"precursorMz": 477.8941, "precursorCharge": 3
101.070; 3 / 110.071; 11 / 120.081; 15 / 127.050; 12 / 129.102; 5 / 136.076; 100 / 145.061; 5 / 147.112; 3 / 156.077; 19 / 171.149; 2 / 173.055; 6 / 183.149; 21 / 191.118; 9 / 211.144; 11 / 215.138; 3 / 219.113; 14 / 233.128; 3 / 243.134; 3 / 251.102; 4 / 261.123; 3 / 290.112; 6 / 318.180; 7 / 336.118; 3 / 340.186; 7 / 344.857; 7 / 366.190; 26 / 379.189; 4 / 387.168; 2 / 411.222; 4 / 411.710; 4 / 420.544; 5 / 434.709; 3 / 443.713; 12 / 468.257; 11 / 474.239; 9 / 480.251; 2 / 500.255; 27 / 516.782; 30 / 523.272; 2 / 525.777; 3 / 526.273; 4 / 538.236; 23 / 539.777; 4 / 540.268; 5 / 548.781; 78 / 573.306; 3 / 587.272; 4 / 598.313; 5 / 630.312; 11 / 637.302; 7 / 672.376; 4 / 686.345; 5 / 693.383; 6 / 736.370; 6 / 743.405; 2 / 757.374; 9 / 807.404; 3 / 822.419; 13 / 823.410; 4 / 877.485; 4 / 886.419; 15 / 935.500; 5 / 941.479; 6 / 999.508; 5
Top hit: GDYPLEAVRM(ox)QH - secure
Chemical formula: C61H94N18O20S; Theoretical neutral mass: 1430.6612 Da; Share of listed intensity explained: 75%; Backbone bonds with an ion: 8 of 11; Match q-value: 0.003; Neutral mass: 1430.660 Da; Cleavage: one end was not made by the enzyme
Explained peaks:
Q immonium 101.07
H immonium 110.07
Y immonium 136.08
a2 145.06
y1 156.08
b2 173.06
int(PL-CO) 183.15
int(PL) 211.14
int(LE-CO) 215.14
int(YP-CO) 233.13
int(LE) 243.13
int(YP) 261.12
b3 336.12
int(PLE) 340.19
y9 3+ 366.19
y6 2+ 379.19
int(PLEA) 411.22
y7-CH4SO 2+ 411.71
y10 3+ 420.54
y7-H2O 2+ 434.71
y7 2+ 443.71
y8-CH4SO 2+ 468.26
y8 2+ 500.26
y9-CH4SO 2+ 516.78
y4-CH4SO 523.27
y9-H2O 2+ 539.78
y9-NH3 2+ 540.27
y9 2+ 548.78
y4 587.27
y10-CH4SO 2+ 598.31
y10 2+ 630.31
y5 686.35
y6-CH4SO 693.38
y6 757.37
y7-CH4SO 822.42
y7-CH4SO isotope 823.41
y7 886.42
y8-CH4SO 935.50
y8 999.51

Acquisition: The sample: run type: standard; material: synthetic tryptic peptide pool. The measurements used Orbitrap Fusion ETD as the mass spectrometer and HCD for fragmentation. The sample consists of synthetic peptides.